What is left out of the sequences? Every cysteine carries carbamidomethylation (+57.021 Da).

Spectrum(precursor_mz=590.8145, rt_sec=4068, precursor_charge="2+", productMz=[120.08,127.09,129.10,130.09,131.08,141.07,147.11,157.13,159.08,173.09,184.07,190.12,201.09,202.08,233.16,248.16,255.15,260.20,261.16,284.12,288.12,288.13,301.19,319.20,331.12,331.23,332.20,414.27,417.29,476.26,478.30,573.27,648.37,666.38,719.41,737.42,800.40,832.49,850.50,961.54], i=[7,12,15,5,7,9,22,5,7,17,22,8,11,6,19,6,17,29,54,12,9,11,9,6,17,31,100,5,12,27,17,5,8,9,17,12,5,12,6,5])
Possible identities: {"[Carbamyl]-SAELASFLATK": "99%"}
Modified residues: carbamylation on the N-terminus | Chemical formula: C52H85N13O18 | Theoretical neutral mass: 1179.6136 Da | Precursor error: +0.8 ppm | Backbone bonds with an ion: 7 of 10 | Species: Homo sapiens
Fragment ions:
- 120.08: imm F
- 129.10: y1-H2O
- 130.09: y1-NH3
- 147.11: y1
- 184.07: b2-H2O
- 202.08: b2
- 248.16: y2
- 301.19: y3-H2O
- 319.20: y3
- 331.12: b3
- 332.20: int(FLA)
- 414.27: y4-H2O
- 648.37: y6-H2O
- 666.38: y6
- 719.41: y7-H2O
- 737.42: y7
- 832.49: y8-H2O
- 850.50: y8
- 961.54: y9-H2O

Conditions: organism=Homo sapiens. Sample details: clinical group: histologically normal; time: adult; material: CD4+ T cells; extract: basic reversed-phase peptide fractionation; method: basic reversed-phase fractionation, LTQ Orbitrap Elite; fraction: 20. Note that fragmentation was by HCD.